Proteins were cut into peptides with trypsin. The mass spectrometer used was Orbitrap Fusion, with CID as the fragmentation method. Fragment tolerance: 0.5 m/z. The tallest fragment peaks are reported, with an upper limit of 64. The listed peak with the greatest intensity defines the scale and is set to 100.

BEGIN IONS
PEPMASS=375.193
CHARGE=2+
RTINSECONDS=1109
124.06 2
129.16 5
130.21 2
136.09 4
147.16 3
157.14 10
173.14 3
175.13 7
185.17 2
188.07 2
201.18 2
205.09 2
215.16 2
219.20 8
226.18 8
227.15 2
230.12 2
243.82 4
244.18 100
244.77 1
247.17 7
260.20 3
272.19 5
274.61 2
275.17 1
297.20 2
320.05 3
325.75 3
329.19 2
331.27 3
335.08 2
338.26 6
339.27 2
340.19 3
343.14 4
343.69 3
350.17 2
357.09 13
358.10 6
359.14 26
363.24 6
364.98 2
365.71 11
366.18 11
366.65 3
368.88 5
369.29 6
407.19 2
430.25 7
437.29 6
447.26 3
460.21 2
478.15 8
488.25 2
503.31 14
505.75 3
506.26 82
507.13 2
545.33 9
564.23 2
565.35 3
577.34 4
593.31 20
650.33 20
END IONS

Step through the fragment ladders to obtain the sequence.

The 2+ precursor ion, m/z 375.193, has neutral mass 748.371 Da.

y ions, from the C-terminus, starting at water plus a proton (19.018):
y1 147.16: +128.14 = K/Q
y2 244.18: +97.02 = P
y3 359.14: +114.96 = D
y4 430.25: +71.11 = A
y5 593.31: +163.06 = Y
y6 650.33: +57.02 = G
MH+ minus the last y ion: 99.05 = V

b series, read from the N-terminus, beginning at a proton (1.007):
b? 157.14: +156.13 = perhaps R, or G + V (order unknown)
b? 506.26: +349.12 = perhaps W + Y (order unknown)
What remains between the final b ion and the whole peptide (MH+, less water)? 225.11 = perhaps K/Q + P (order unknown)

matched_peptide = VGYADPK; calculated_mass = 748.376 Da. The steps do not tell K from Q, so the letters chosen there are not shown by the ladders.

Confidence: 99%
Assigned peaks:
* 147.16 = y1
* 244.18 = y2
* 359.14 = y3
* 430.25 = y4
* 593.31 = y5
* 650.33 = y6
* 157.14 = b2
* 506.26 = b5
* 226.18 = y2-H2O
* 488.25 = b5-H2O
* 363.24 = a4
* 366.18 = precursor-H2O++
* 136.09 = imm Y
* 507.13 = b5 isotope